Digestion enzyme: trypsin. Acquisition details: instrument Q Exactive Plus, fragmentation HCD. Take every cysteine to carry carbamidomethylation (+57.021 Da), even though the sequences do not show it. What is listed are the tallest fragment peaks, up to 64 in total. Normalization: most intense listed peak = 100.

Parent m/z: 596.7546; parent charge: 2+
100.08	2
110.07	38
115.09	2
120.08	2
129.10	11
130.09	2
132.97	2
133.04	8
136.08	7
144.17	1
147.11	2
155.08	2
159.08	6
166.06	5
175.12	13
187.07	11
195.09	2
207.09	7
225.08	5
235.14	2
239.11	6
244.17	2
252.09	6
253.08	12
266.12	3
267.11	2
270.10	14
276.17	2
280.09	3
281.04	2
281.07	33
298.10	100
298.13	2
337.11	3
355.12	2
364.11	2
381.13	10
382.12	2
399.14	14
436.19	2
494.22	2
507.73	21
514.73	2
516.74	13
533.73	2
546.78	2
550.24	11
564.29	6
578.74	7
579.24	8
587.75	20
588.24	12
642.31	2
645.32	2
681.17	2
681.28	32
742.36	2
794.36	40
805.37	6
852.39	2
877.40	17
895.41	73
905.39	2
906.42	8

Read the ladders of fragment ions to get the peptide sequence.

The precursor, m/z 596.7546 with charge state 2+, has neutral mass 1191.495 Da.

Reading the y ions from the C-terminus, with water plus a proton (19.018) as the start:
y1 175.12: +156.10 = R
y2 276.17: +101.05 = T
y3 436.19: +160.02 = C(+57.02)
y4 550.24: +114.05 = N
y5 681.28: +131.04 = M
y6 794.36: +113.08 = L/I
y7 895.41: +101.05 = T
From the final y ion to the full peptide (MH+): 297.09 = a mass that would fit C(+57.02) + H

b ions: N-terminus first, starting mass one proton (1.007):
b2 298.10: +297.09 = a mass that would fit C(+57.02) + H
b3 399.14: +101.04 = T

Partial sequence: [297.09]TLMNCTR. I and L are not distinguished.

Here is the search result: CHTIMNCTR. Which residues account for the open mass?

297.09: C[+57.0215]H, 297.090 by calculation
Total: 1191.495 Da calculated, 1191.495 Da from the precursor.

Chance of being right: 99%
Marked peaks: 110.07 -> imm H; 133.04 -> a1; 175.12 -> y1; 239.11 -> internal HT; 267.11 -> y4-NH3^2; 270.10 -> a2; 276.17 -> y2; 280.09 -> b2-H2O; 298.10 -> b2; 381.13 -> b3-H2O; 399.14 -> b3; 436.19 -> y3; 494.22 -> b4-H2O; 507.73 -> y8-H2O^2; 516.74 -> y8^2; 550.24 -> y4; 587.75 -> prec-H2O^2; 588.24 -> prec-NH3^2; 681.28 -> y5; 794.36 -> y6; 877.40 -> y7-H2O; 895.41 -> y7